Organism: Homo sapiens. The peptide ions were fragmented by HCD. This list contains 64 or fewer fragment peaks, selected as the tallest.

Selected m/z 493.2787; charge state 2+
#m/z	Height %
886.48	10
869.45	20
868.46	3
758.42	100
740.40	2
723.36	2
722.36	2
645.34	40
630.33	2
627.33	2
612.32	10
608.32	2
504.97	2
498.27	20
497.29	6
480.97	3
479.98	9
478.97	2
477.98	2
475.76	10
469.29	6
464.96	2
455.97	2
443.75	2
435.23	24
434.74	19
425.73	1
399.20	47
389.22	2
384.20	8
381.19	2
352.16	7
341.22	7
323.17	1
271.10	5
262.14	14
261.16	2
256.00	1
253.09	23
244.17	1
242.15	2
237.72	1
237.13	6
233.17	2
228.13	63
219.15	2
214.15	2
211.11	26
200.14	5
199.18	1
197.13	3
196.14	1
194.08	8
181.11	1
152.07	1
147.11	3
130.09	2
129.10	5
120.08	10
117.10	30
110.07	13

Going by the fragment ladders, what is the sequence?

The precursor at m/z 493.2787 with charge 2+ has a neutral mass of 984.543 Da.

y series, read from the C-terminus, beginning at water plus a proton (19.018):
y1 147.11: +128.09 = K
y2 262.14: +115.03 = D
y3 399.20: +137.06 = H
y4 498.27: +99.07 = V
y5 645.34: +147.07 = F
y6 758.42: +113.08 = L/I
y7 886.48: +128.06 = Q
From the final y ion to the full peptide (MH+): 99.07 = V

With a proton (1.007) as the starting point, the b ladder from the N-terminus reads:
b2 228.13: +227.12 = a gap consistent with A + R, or L/I + N, or Q + V
b3 341.22: +113.09 = L/I

Assigned peptide VQLFVHDK, theoretical mass 984.539 Da. Caveat: nothing in these steps tells L from I.

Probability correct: 99%
Peak identities:
m/z 110.07: imm(H)
m/z 120.08: imm(F)
m/z 129.10: y1-18
m/z 130.09: y1-17
m/z 147.11: y1
m/z 200.14: a2
m/z 211.11: b2-17
m/z 214.15: QL-28 internal
m/z 228.13: b2
m/z 233.17: LF-28 internal
m/z 237.13: VH internal
m/z 242.15: QL internal
m/z 253.09: HD internal
m/z 261.16: LF internal
m/z 262.14: y2
m/z 323.17: y5(2+)
m/z 341.22: b3
m/z 352.16: VHD internal
m/z 381.19: y3-18
m/z 384.20: FVH internal
m/z 389.22: QLF internal
m/z 399.20: y3
m/z 434.74: y7-18(2+)
m/z 435.23: y7-17(2+)
m/z 443.75: y7(2+)
m/z 497.29: LFVH internal
m/z 498.27: y4
m/z 645.34: y5
m/z 758.42: y6
m/z 868.46: y7-18
m/z 869.45: y7-17
m/z 886.48: y7